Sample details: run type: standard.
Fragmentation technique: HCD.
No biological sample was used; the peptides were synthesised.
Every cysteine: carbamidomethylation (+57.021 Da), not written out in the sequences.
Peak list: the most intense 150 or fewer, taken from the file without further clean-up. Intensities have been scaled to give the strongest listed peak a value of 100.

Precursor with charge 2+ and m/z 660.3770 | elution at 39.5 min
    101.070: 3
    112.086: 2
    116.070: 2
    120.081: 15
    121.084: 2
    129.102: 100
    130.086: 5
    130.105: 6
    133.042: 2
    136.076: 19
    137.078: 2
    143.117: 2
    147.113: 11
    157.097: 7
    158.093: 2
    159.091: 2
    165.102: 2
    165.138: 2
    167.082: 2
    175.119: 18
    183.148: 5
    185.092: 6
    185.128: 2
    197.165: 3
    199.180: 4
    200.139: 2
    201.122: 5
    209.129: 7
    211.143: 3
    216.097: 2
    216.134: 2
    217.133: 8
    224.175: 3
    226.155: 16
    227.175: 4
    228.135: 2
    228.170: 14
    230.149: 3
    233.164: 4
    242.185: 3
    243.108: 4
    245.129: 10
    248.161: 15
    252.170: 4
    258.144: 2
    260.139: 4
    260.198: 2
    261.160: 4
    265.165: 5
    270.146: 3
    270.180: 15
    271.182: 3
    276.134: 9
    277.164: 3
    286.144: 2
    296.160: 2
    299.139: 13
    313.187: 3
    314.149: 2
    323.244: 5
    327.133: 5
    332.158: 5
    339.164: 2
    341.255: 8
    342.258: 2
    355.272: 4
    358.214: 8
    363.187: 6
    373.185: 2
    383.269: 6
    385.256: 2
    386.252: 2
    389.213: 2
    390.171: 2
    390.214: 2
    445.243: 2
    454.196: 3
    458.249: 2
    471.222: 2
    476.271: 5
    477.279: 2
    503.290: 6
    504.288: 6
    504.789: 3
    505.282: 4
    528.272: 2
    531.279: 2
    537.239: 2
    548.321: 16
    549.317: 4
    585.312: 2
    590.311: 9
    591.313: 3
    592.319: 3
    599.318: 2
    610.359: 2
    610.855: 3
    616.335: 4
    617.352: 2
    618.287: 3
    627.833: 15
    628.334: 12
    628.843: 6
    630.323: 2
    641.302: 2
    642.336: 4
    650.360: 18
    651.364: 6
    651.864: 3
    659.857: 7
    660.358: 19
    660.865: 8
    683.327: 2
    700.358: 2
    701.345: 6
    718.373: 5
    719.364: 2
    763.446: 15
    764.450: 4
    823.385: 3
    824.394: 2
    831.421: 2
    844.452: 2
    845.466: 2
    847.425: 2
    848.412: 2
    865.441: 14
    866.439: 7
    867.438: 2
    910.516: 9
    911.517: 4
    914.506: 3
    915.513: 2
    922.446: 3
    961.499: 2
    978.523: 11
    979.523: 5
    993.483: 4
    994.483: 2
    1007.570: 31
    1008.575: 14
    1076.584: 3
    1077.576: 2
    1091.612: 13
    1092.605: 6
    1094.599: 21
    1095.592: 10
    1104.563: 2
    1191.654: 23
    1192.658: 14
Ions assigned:
175.119,y1
503.290,y4
650.360,y5
763.446,y6
910.516,y7
1007.570,y8
504.288,y8^2
1094.599,y9
1191.654,y10
226.155,b2
313.187,b3
158.093,y1-NH3
373.185,y3-NH3
1076.584,y9-H2O
209.129,b2-NH3
296.160,b3-NH3
314.149,internal SPF-H2O
332.158,internal SPF
358.214,internal PFI
445.243,internal SPFI
505.282,internal PFIF
101.070,imm. Q
112.086,imm. R-NH3
120.081,imm. F
121.084,imm. F 13C
504.789,y8^2 13C
651.364,y5 13C
764.450,y6 13C
911.517,y7 13C
1008.575,y8 13C
1192.658,y10 13C
Assignment: KPSPFIFISQR - 0.99
Chemical formula: C63H98N16O15 | Theoretical neutral mass: 1318.7398 Da | Precursor mass error: -0.2 ppm | Share of listed intensity explained: 29% | Bond coverage: 8 of 10
Likely also present: VKLLFQNLDTK [z=2] - y1 147.113, b2 228.170, y2 248.161, b3 341.255, y3 363.187, y4 476.271, y5 590.311, y6 718.373, y7 865.441, y8 978.523, y9 1091.612